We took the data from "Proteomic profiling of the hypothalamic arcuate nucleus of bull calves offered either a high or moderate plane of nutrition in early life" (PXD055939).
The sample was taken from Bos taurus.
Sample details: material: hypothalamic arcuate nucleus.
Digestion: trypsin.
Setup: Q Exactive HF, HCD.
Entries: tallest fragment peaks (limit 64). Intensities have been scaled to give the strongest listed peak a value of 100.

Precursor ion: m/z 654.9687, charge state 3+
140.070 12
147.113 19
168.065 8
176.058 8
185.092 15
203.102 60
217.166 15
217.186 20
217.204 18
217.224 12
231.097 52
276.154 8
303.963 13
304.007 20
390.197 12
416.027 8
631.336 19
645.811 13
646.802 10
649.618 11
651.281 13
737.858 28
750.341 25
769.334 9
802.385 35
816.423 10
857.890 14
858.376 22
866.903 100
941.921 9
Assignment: TEEEGERGSDEILQNEK
Confidence in the match: high, 90%
Other contenders: none
Formula: C78H127N23O36
Calculated monoisotopic mass: 1961.8814 Da
Mass error: +1.5 ppm
Explained intensity: 60%
Protein match: Caldesmon 1 (CALD1, A0AAA9TRW0)
Location: 239-255
Species: Bos taurus
Order not shown by the fragments: T1-E2, G5-I12, L13-Q14
Matched peaks:
y1	147.113
a2	203.102
b2	231.097
y2	276.154
y3	390.197
y5	631.336
y13++	737.858
y14++	802.385
y15-H2O++	857.890
y15-NH3++	858.376
y15++	866.903